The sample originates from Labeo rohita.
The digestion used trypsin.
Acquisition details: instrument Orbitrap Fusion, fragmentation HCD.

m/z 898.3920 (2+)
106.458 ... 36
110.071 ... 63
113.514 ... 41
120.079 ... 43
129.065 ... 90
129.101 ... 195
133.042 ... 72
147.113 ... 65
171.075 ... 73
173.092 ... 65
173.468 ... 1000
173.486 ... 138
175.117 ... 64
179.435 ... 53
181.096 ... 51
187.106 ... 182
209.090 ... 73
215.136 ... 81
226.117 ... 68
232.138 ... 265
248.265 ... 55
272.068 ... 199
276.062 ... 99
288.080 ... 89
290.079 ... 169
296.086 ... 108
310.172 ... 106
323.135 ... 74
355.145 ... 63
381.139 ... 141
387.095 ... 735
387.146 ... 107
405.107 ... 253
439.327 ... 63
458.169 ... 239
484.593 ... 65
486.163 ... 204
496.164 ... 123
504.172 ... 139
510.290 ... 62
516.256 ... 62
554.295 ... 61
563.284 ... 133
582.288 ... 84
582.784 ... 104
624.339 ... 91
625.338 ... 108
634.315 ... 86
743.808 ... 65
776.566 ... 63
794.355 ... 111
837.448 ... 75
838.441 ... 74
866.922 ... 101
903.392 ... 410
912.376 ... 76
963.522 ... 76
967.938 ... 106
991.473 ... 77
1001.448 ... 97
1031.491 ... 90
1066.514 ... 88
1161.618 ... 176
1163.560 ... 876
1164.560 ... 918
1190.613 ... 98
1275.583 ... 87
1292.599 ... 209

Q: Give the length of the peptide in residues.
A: 15 residues long.

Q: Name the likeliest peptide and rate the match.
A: EC(cam)DVEPNDNVNSIYK
Confidence: 99%

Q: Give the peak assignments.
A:
147.11 y1 +K
310.17 y2 +Y
510.29 y4 +SI
624.34 y5 +N
837.45 y7 +NV
1066.51 y9 +ND
1163.56 y10 +P
582.29 y10^2
1292.60 y11 +E
290.08 b2 +EC(cam)
405.11 b3 +D
504.17 b4 +V
129.10 y1-18
1275.58 y11-17
272.07 b2-18
387.10 b3-18
486.16 b4-18
133.04 imm C(cam)
582.78 y10^2 13C
1164.56 y10 13C

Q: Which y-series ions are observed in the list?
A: y1, y2, y4, y5, y7, y9, y10 and y11.

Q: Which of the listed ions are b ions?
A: b2, b3 and b4.

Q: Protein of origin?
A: 10-formyltetrahydrofolate dehydrogenase (H4Q32_011961, A0ABQ8ML57), residues 162 to 176.

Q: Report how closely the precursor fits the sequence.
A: The m/z should be 898.3938 in theory, so the error is -2.0 ppm.